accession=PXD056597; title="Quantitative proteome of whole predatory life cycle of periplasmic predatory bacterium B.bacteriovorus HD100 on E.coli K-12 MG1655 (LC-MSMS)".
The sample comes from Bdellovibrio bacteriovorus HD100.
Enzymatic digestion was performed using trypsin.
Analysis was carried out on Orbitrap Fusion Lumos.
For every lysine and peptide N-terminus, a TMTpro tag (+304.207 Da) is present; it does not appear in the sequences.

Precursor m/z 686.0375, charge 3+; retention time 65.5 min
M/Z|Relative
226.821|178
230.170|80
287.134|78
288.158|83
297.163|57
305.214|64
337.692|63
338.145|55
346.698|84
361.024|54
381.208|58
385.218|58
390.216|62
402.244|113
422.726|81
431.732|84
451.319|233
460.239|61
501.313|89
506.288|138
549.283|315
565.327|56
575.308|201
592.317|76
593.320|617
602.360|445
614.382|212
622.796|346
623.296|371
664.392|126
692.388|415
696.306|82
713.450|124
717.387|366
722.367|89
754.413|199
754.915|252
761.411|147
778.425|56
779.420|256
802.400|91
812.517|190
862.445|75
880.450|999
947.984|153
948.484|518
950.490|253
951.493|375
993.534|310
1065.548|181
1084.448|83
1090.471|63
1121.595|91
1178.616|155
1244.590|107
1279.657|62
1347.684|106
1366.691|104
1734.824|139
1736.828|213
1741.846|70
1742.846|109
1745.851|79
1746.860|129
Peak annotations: 451.32 -> y1 +K, 614.38 -> y2 +Y, 713.45 -> y3 +V, 812.52 -> y4 +V, 754.41 -> y9 2+, 549.28 -> b2 +ED, 1244.59 -> b7, 622.80 -> b7 2+, 802.40 -> b4-NH3, 305.21 -> tag ion, 623.30 -> b7 2+ 13C, 754.92 -> y9 2+ 13C
Interpretation: EDNRYFDVVYK
Match probability: 99%
Elemental formula: C82[13C]14H144N18[15N]4O27
Calculated mass: 2055.0922 Da
Precursor error: -0.8 ppm
Matched intensity: 22%
Bond coverage: 5 of 10
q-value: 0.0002
Taxon: Bdellovibrio bacteriovorus
Observed mass: 2055.091 Da
Residues whose order the peaks leave open: E1-D2, N3-D7
Probable co-eluting peptide: SNSVSTGQIYDTVLNR, 3+, precursor 686.70. Ions: 402.24 -> y3, 501.31 -> y4, 506.29 -> b2, 593.32 -> b3, 602.36 -> y5, 692.39 -> b4, 717.39 -> y6, 779.42 -> b5, 880.45 -> y7, 993.53 -> y8, 1065.55 -> b8, 1121.60 -> y9, 1178.62 -> y10, 1279.66 -> y11, 1366.69 -> y12